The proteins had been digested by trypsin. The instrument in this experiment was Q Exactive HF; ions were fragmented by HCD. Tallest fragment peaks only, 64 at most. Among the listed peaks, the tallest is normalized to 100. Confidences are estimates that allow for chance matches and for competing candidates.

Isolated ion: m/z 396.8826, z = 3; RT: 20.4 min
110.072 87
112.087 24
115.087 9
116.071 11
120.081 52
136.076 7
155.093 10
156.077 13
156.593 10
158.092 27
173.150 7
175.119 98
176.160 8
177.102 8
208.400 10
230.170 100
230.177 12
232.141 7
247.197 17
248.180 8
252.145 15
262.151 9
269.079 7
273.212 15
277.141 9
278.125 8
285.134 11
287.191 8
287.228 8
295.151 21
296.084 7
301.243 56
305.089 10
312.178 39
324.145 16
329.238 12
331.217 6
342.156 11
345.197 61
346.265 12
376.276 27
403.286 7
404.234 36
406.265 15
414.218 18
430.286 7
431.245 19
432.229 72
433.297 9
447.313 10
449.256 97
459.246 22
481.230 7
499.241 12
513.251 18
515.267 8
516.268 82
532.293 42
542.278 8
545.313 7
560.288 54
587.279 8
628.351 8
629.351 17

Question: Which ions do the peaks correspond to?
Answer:
110.07: imm. H
112.09: imm. R-NH3
120.08: imm. F
156.59: y2(2+)
158.09: y1-NH3
175.12: y1
230.17: intact tag
285.13: internal FH
295.15: y2-NH3
312.18: y2
342.16: internal GFH
345.20: b1
404.23: a2
414.22: b2-H2O
432.23: b2
459.25: y3
499.24: y4-NH3
516.27: y4
532.29: a3
542.28: b3-H2O
560.29: b3
629.35: y5

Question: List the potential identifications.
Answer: [TMT6plex]-DSQLGFHR (prob. 99%)

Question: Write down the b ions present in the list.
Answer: b1, b2 and b3.

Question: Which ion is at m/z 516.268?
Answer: m/z 516.268 represents y4, namely the last 4 residues (GFHR), charge 1+.